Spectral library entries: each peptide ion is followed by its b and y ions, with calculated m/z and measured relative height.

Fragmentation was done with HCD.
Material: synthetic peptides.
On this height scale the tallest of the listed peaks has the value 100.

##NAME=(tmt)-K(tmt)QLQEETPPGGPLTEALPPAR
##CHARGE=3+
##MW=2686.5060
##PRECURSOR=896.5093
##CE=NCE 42
peak_mz | I(rel) | Annotation
:--- | :--- | :---
175.119 | 26 | y1
246.156 | 2 | y2
294.218 | 8 | b1^2
343.209 | 11 | y3
358.247 | 36 | b2^2
414.789 | 33 | b3^2
440.262 | 100 | y4
478.818 | 62 | b4^2
484.282 | 1 | y9^2
532.809 | 1 | y10^2
543.340 | 83 | b5^2
553.346 | 16 | y5
587.428 | 31 | b1
607.861 | 74 | b6^2
624.383 | 37 | y6
638.356 | 8 | y13^2
658.385 | 19 | b7^2
686.883 | 17 | y14^2
706.911 | 3 | b8^2
715.487 | 27 | b2
753.425 | 20 | y7
783.948 | 1 | b10^2
812.459 | 3 | b11^2
828.571 | 14 | b3
854.473 | 25 | y8
956.629 | 15 | b4
967.557 | 6 | y9
1032.573 | 2 | b15^2
1064.610 | 13 | y10
1085.672 | 17 | b5
1121.631 | 9 | y11
1178.653 | 23 | y12
1214.714 | 17 | b6
1275.706 | 43 | y13
1315.762 | 5 | b7
1372.758 | 21 | y14
1473.806 | 2 | y15
//

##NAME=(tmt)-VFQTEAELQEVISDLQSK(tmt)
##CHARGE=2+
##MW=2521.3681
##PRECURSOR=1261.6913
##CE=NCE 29
peak_mz | I(rel) | Annotation
:--- | :--- | :---
329.239 | 57 | b1
376.276 | 29 | y1
463.308 | 43 | y2
476.307 | 29 | b2
591.366 | 29 | y3
604.366 | 43 | b3
704.450 | 86 | y4
819.477 | 29 | y5
834.456 | 43 | b5
905.493 | 43 | b6
906.509 | 100 | y6
1019.593 | 57 | y7
1034.536 | 71 | b7
1118.662 | 43 | y8
1147.620 | 43 | b8
1275.678 | 43 | b9
1375.763 | 43 | y10
1404.721 | 43 | b10
1488.847 | 43 | y11
1503.789 | 43 | b11
1616.873 | 29 | b12
1617.890 | 43 | y12
1817.969 | 14 | y14
1818.932 | 29 | b14
//

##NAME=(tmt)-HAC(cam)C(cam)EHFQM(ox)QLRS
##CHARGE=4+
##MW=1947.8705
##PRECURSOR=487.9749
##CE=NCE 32
peak_mz | I(rel) | Annotation
:--- | :--- | :---
106.050 | 2 | y1
184.118 | 32 | b1^2
219.637 | 6 | b2^2
262.151 | 13 | y2
299.652 | 12 | b3^2
325.668 | 2 | y5^2
342.148 | 26 | b6^3
367.229 | 75 | b1
375.235 | 24 | y3
379.667 | 6 | b4^2
389.697 | 4 | y6^2
391.171 | 11 | b7^3
433.857 | 36 | b8^3
438.266 | 22 | b2
444.189 | 20 | b5^2
463.232 | 9 | y7^2
482.869 | 8 | b9^3
503.294 | 35 | y4
504.544 | 6 | y11^3
512.718 | 100 | b6^2
525.555 | 2 | b10^3
528.224 | 2 | y12^3
531.761 | 7 | y8^2
586.252 | 14 | b7^2
596.282 | 4 | y9^2
598.297 | 7 | b3
650.329 | 20 | y5
676.298 | 17 | y10^2
723.799 | 4 | b9^2
756.313 | 9 | y11^2
758.328 | 3 | b4
778.388 | 11 | y6
787.829 | 2 | b10^2
791.832 | 4 | y12^2
887.370 | 25 | b5
925.456 | 4 | y7
//

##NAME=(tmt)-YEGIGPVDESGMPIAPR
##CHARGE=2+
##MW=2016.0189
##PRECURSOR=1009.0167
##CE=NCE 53
peak_mz | I(rel) | Annotation
:--- | :--- | :---
175.119 | 62 | y1
272.172 | 42 | y2
343.209 | 14 | y3
393.234 | 75 | b1
456.293 | 3 | y4
522.276 | 96 | b2
553.346 | 14 | y5
579.298 | 100 | b3
684.386 | 3 | y6
692.382 | 29 | b4
741.408 | 4 | y7
749.403 | 49 | b5
828.440 | 5 | y8
846.456 | 3 | b6
945.524 | 3 | b7
957.482 | 5 | y9
1060.551 | 8 | b8
//